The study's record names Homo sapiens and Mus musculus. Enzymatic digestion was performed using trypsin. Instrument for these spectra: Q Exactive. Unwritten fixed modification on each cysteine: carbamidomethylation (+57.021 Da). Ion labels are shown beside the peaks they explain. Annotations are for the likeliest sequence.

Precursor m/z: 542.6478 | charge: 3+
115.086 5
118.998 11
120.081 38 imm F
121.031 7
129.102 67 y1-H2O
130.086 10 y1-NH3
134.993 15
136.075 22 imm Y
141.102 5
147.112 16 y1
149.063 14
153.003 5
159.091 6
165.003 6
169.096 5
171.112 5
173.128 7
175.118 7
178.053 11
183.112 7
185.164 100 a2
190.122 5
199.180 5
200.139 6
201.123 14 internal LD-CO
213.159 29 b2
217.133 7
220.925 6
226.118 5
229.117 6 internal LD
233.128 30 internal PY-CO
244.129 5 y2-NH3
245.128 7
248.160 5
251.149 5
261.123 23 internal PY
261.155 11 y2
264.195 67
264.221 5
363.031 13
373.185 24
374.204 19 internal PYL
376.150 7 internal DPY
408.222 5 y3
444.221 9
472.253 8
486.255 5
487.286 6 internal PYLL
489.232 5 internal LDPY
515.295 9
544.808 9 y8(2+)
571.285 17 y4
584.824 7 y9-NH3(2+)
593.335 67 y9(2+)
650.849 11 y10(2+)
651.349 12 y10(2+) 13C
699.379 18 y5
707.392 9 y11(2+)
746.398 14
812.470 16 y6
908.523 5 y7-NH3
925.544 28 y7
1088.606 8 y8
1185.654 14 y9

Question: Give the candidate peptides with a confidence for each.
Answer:
- LVLDPYLLKYFNK (confidence 99%)